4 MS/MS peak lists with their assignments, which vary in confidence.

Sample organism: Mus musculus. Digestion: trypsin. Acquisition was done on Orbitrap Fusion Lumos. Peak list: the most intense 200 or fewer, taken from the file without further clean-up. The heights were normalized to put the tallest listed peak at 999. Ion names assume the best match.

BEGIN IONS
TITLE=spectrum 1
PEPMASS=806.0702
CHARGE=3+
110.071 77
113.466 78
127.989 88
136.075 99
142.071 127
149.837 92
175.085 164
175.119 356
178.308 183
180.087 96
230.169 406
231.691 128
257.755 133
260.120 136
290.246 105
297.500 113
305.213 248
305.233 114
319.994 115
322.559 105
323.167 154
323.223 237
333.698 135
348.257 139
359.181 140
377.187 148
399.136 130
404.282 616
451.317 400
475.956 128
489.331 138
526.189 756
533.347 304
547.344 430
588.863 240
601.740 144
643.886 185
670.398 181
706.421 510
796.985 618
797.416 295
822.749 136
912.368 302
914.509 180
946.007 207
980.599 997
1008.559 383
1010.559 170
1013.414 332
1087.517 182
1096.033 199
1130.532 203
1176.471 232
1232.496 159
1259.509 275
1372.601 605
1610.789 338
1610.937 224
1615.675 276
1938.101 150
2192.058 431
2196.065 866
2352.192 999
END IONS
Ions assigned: immonium Y (136.08), y1 (175.12), whole tag (305.21), y2-18 (359.18), y3 (526.19), b5^2 (547.34), y7 (912.37), b12^2 (946.01), b4 (980.60), y8 (1013.41), y9 (1176.47), y10-64 (1259.51), y11-64 (1372.60), y14-64 (1615.68)
Best match: [+304.2071]-K[+304.2071]GADIM[+15.9949]YTGTLDC[+45.9877]W[+15.9949]R
Probability: 40%
Other contenders: nothing close

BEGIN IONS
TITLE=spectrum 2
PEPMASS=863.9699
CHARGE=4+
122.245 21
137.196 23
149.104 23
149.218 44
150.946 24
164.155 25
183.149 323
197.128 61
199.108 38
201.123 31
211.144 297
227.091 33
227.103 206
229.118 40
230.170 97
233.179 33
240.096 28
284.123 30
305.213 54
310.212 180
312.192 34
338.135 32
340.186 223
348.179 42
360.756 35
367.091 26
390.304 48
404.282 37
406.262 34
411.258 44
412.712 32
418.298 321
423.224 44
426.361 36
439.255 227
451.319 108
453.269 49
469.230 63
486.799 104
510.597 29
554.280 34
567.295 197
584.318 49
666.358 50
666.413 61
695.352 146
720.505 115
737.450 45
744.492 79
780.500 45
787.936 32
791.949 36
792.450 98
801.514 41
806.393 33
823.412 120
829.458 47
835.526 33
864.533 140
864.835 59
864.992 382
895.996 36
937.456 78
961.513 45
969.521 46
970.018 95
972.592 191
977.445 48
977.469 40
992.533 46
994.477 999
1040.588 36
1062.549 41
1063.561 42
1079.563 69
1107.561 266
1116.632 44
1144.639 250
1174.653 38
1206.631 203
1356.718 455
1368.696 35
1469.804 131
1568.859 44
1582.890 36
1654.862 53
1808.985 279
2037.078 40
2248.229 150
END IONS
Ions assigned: int PI-28 (183.15), int VP (197.13), int EP-28 (199.11), int VE-28 (201.12), int PI (211.14), int EP (227.10), int VE (229.12), whole tag (305.21), int IVP (310.21), int PEI (340.19), y3^2 (360.76), a1 (390.30), b1 (418.30), int PIVE (439.26), int PEIL (453.27), int EPEI (469.23), y5^2 (486.80), b2 (567.30), b3 (695.35), y3 (720.51), y11^2 (791.95), b4-17 (806.39), b4 (823.41), y4 (835.53), y13-18^2 (896.00), b5 (937.46), y14^2 (969.52), y14^2 iso1 (970.02), y5 (972.59), b6-17 (977.45), b6 (994.48), a7 (1079.56), b7 (1107.56), y7 (1144.64), b8 (1206.63), y9 (1356.72), y10 (1469.80), y11 (1582.89), y13 (1808.99), y15 (2037.08)
Best match: [+304.2071]-IC[+45.9877]QQNGIVPIVEPEILPDGDHDLK[+304.2071]R
Probability: 90%
Other contenders: nothing close

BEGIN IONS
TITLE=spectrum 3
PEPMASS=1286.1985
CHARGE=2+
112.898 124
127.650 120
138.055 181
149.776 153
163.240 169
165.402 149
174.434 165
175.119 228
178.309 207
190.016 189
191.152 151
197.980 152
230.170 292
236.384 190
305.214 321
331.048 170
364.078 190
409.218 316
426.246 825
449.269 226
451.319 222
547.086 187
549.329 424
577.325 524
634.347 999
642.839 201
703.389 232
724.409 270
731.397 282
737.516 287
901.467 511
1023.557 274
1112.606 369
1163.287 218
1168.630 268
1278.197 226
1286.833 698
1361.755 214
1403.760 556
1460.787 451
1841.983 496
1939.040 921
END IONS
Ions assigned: y1 (175.12), whole tag (305.21), y4-17 (409.22), y4 (426.25), b2 (449.27), a3 (549.33), b3 (577.33), b4 (634.35), y7 (724.41), b5 (731.40), b7 (901.47), y10 (1023.56), b10 (1168.63), y14 (1403.76), y15 (1460.79)
Best match: (tmtpro)-GSQGPP(ox)GPIGPP(ox)GLIGEQGIPGPR
Probability: 35%
Other contenders: nothing close

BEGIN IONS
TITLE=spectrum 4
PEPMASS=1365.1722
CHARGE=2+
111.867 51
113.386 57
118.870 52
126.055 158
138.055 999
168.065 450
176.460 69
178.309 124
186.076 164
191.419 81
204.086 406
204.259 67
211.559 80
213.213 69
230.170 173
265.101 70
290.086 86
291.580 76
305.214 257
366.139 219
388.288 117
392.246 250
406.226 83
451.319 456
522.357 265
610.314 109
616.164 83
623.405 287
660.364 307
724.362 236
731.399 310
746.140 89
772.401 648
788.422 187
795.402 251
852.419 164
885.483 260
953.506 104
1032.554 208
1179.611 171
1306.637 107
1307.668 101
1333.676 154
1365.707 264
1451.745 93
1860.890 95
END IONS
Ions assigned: whole tag (305.21), b1 (392.25), y1 (451.32), y2 (522.36), b3 (610.31), y3 (623.41), b4-64 (660.36), b4 (724.36), b5-64 (731.40), y4 (772.40), b6-64 (788.42), b5 (795.40), b6 (852.42), y5 (885.48), y6 (1032.55), y7 (1179.61), y8 (1307.67), y10 (1451.75), y14-17 (1860.89)
Best match: [+304.2071]-SM[+15.9949]ANAGPNTNGSQFFIC[+45.9877]TAK[+304.2071]
Probability: 90%
Other contenders: nothing close